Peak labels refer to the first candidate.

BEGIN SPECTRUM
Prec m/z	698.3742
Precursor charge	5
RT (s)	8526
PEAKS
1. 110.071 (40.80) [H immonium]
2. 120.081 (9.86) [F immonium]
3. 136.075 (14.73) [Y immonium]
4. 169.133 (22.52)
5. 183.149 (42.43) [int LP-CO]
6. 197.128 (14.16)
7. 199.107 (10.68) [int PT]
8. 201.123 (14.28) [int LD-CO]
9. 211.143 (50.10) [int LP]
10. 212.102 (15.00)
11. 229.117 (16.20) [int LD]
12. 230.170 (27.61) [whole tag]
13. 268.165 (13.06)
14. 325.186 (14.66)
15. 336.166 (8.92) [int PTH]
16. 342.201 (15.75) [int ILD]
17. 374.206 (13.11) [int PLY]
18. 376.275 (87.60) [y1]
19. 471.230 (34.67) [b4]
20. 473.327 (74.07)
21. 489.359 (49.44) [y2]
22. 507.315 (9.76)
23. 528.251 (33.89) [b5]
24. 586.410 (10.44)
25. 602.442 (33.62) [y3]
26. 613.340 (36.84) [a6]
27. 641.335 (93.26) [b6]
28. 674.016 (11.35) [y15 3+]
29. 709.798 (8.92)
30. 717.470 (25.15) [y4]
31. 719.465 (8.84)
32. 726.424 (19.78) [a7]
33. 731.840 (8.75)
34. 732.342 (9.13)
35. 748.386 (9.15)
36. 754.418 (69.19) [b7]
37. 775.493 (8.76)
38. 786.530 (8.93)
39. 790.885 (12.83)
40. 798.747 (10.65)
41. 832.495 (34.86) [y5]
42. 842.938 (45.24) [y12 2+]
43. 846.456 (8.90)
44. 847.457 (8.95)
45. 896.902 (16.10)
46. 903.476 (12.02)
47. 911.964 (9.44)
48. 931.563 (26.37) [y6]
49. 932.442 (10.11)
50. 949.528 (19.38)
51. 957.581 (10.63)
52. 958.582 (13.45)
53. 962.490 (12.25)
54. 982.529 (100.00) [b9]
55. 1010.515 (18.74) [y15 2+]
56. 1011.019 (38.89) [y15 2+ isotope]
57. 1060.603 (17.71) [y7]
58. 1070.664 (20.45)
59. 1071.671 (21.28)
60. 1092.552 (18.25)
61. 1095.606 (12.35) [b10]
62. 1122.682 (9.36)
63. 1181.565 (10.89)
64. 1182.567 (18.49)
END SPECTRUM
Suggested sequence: RAQDGIILDLPLYPTHPQDFHEVDDLIK[TMT6plex] (high, 99%)
Calculated monoisotopic mass: 3486.8350 Da
Precursor error: -0.1 ppm
Matched intensity: 69%
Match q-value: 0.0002
Precursor neutral mass: 3486.835 Da

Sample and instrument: The sample was prepared from Felis catus. Sample conditions: material: kidney cortex. Digestion: trypsin. The instrument was Orbitrap Fusion Lumos.